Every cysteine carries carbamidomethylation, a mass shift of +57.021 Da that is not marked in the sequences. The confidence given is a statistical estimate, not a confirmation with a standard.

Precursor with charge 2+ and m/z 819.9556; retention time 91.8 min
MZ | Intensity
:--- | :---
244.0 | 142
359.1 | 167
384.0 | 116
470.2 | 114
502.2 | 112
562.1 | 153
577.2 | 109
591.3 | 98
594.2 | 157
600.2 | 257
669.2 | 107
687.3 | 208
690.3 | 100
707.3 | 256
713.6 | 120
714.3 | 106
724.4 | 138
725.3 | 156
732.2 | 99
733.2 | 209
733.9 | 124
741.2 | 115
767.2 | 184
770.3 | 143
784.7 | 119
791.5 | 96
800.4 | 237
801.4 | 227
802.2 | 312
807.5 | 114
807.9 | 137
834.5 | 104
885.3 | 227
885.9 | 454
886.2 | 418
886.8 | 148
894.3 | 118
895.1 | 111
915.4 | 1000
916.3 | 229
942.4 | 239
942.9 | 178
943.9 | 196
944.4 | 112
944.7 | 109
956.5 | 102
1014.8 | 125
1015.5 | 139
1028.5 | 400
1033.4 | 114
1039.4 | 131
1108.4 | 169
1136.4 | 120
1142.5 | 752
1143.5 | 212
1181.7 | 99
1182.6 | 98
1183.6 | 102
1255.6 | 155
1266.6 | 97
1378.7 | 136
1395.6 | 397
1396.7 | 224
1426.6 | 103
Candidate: VLGNLNIDLSGLADPK (0.99)
Formula: C72H123N19O24 | Calculated mass: 1637.8988 Da | Precursor mass error: -1.3 ppm | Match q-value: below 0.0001 | Observed mass: 1637.897 Da
Peaks accounted for: 244.0 (y2+), 359.1 (y3+), 384.0 (b4+), 594.2 (b6-NH3+), 600.2 (y6+), 687.3 (y7+), 707.3 (b7-NH3+), 724.4 (b7+), 770.3 (y15++), 800.4 (y8+), 915.4 (y9+), 916.3 (y9+ M+1), 1028.5 (y10+), 1039.4 (b10+), 1142.5 (y11+), 1143.5 (y11+ M+1), 1255.6 (y12+), 1378.7 (b14-NH3+), 1395.6 (b14+), 1396.7 (b14+ M+1), 1426.6 (y14+)

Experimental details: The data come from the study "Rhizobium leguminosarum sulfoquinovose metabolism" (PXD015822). The biological material was derived from Rhizobium cf. leguminosarum. Recorded for this sample: material: whole cell lysate; treatment: sulfoquinovose. The peptides result from digestion with trypsin. Instrument: LTQ Orbitrap Elite, CID. Fragment tolerance: 0.5 m/z.